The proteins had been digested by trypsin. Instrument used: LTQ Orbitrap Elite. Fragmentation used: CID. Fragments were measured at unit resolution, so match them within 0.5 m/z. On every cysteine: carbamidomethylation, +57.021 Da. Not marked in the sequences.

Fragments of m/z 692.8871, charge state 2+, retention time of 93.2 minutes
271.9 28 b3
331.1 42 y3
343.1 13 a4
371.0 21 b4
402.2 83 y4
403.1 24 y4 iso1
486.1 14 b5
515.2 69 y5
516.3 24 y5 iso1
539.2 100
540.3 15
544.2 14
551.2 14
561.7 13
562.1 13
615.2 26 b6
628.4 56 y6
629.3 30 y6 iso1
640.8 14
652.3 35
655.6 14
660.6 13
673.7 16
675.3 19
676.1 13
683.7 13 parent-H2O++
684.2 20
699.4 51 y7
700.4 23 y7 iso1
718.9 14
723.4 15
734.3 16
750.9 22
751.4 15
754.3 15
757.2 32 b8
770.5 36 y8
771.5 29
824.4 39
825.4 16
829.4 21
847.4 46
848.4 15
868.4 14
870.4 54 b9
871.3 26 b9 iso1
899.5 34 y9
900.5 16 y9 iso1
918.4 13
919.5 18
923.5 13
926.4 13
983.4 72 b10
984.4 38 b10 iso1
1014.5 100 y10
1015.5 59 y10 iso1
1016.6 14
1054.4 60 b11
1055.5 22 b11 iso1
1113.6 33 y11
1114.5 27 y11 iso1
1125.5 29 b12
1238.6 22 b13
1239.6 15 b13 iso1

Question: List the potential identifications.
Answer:
  GDVVDEAALIAALK, very high

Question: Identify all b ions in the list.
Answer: b3, b4, b5, b6, b8, b9, b10, b11, b12 and b13.